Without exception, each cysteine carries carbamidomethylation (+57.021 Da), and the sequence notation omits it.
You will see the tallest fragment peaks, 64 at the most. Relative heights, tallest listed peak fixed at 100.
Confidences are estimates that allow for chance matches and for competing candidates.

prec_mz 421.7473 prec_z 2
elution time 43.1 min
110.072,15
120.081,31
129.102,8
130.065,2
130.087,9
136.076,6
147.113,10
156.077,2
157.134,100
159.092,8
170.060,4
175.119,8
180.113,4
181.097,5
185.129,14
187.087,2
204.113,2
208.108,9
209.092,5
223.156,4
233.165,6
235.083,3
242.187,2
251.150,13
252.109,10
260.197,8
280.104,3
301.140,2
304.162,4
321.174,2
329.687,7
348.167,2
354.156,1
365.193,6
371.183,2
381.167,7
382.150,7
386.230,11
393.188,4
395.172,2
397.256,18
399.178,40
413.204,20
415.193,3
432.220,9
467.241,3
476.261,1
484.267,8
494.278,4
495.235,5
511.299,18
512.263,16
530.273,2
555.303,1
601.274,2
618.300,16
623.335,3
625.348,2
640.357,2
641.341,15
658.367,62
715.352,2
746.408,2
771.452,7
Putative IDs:
1) ALFNHLK (0.99)
Modified residues: none; Molecular formula: C40H63N11O9; Error: -1.2 ppm; Share of listed intensity explained: 71%; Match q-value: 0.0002; Measured neutral mass: 841.480 Da; Order not shown by the fragments: none
Peak assignments: imm H at 110.072; imm F at 120.081; y(1)-H2O at 129.102; y(1)-NH3 at 130.087; y(1) at 147.113; a(2) at 157.134; b(2) at 185.129; internal HL-CO at 223.156; y(2)-H2O at 242.187; internal HL at 251.150; internal NH at 252.109; y(2) at 260.197; y(5)-NH3(2+) at 321.174; y(5)(2+) at 329.687; internal NHL at 365.193; y(6)(2+) at 386.230; y(3) at 397.256; internal FNH at 399.178; y(4)-NH3 at 494.278; y(4) at 511.299; internal LFNH at 512.263; y(5)-NH3 at 641.341; y(5) at 658.367; y(6) at 771.452

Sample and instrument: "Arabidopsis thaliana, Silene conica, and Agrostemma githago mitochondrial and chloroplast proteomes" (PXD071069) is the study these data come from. The proteins had been digested by trypsin. Instrument: Q Exactive HF (fragmentation by HCD).